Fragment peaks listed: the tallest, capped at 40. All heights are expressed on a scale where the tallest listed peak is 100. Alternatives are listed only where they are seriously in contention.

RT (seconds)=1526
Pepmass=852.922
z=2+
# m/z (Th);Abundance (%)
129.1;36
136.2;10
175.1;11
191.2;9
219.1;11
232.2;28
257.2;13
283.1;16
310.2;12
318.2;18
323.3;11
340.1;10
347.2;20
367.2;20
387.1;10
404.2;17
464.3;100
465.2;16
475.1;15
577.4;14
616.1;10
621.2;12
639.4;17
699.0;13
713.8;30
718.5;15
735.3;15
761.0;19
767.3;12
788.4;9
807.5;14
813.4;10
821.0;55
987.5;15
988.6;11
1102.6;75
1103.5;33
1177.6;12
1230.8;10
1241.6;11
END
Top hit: M(ox)AQGAKPGEGGQLPGYK
Confidence: confident
Molecular formula: C73H117N21O24S
Backbone bonds with an ion: 9 of 16
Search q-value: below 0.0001
Protein match: Ferredoxin-dependent glutamate synthase 1 (MSMEG_3225, A0QXA1)
Measured neutral mass: 1703.829 Da
Peak annotations: 129.1 -> y1-H2O, 136.2 -> immonium Y, 191.2 -> a2, 219.1 -> b2, 310.2 -> y2, 347.2 -> b3, 367.2 -> y3, 387.1 -> b4-NH3, 404.2 -> b4, 464.3 -> y4, 465.2 -> y4 isotope, 475.1 -> b5 or y9^2, 577.4 -> y5, 616.1 -> y12^2, 987.5 -> y10-H2O, 988.6 -> y10-H2O isotope, 1102.6 -> y11, 1103.5 -> y11 isotope, 1230.8 -> y12, 1241.6 -> b13

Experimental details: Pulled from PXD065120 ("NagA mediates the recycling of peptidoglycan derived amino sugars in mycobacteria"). The sample analysed here came from Mycolicibacterium smegmatis. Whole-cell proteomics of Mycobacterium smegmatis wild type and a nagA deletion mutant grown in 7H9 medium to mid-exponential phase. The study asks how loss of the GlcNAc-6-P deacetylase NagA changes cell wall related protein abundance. Recorded for this sample: material: whole cells; medium: Middlebrook 7H9; time: mid-exponential phase (OD600 0.8); genotype: nagA deletion mutant. Enzyme: trypsin. Mass spectrometer: Orbitrap Fusion. Fragment m/z values are accurate only to about 0.5.